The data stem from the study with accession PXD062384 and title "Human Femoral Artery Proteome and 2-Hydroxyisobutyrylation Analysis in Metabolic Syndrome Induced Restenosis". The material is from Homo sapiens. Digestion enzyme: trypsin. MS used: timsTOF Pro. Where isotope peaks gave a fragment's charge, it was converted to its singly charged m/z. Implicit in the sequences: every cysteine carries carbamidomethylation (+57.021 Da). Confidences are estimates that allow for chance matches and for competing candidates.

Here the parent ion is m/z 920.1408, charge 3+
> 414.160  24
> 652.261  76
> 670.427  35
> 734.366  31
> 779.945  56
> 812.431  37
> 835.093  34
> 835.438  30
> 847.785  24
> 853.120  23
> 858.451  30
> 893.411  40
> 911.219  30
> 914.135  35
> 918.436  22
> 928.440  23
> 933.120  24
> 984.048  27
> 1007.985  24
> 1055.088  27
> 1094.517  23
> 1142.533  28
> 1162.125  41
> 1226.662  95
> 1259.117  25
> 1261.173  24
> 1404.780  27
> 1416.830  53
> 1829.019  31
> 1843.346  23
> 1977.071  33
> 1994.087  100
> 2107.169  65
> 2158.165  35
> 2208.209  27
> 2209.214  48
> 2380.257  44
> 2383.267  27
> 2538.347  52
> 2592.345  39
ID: LKPAFIKPYGTVTAANSSFLTDGASAM (confidence 90%)
Modifications: none
Calculated monoisotopic mass: 2757.4048 Da
Intensity explained: 53%
Protein: Trifunctional enzyme subunit beta, mitochondrial (HADHB, P55084)
Residues: 292-318
Protein's organism: Homo sapiens
Measured neutral mass: 2757.401 Da
Cleavage: one end was not made by the enzyme
Order taken from the database: L1-K2, P3-I6, K7-T13, N16-F19, A24-S25, A26-M27
Ions assigned: b19 (1994.09) | y7 (652.26) | b20 (2107.17) | b15²⁺ (779.95) | b13 (1416.83) | b25 (2538.35) | b21 isotope (2209.21) | b23 (2380.26) | b22²⁺ (1162.13) | b26-NH3 (2592.35) | precursor-H2O³⁺ (914.14) | b6 (670.43) | b19-NH3 (1977.07) | b18-H2O (1829.02) | b21 (2208.21) | y25²⁺ (1259.12) | b25-NH3²⁺ (1261.17)